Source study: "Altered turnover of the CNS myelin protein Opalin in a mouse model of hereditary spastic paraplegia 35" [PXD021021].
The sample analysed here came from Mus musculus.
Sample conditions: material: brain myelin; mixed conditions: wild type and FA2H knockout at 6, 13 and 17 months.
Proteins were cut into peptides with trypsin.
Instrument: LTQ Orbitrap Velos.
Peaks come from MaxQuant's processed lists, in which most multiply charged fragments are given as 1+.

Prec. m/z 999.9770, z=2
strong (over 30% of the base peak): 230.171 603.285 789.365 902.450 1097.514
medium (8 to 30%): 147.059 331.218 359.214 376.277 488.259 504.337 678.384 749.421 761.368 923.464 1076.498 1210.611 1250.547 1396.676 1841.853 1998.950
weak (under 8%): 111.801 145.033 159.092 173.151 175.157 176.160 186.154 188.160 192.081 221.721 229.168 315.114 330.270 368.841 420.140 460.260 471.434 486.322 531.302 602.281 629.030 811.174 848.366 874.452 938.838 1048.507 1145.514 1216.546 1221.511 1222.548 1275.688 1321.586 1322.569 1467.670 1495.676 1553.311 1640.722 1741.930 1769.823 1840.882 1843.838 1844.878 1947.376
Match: [TMT6plex]-EEDWIC[Propionamide]C[Propionamide]AC[Propionamide]QK[TMT6plex] (prob. 99%)
PTMs: a TMT 6/10/11-plex tag on the N-terminus, propionamide on C6, propionamide on C7, propionamide on C9 and a TMT 6/10/11-plex tag on K11 | Elemental formula: C79[13C]8H137N19[15N]2O26S3 | Mass error: -1.0 ppm | Share of listed intensity explained: 80% | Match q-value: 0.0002 | Protein match: Myelin-associated oligodendrocyte basic protein (Mobp, Q9D2P8) | Species: Mus musculus | Neutral mass: 1997.939 Da | Stretches of unproven order: none
Matched peaks: W immonium 159.09, cleaved tag 230.17, a1 331.22, b1 359.21, y1 376.28, int(C[Propionamide]C[Propionamide]A) 420.14, a2 460.26, b2 488.26, y2 504.34, b3 603.29, y3 678.38, y4 749.42, a4 761.37, b4 789.37, a5 874.45, b5 902.45, y5 923.46, a6 1048.51, b6 1076.50, y6 1097.51, y7 1210.61, a7 1222.55, b7 1250.55, b8 1321.59, y8 1396.68, parent 1998.95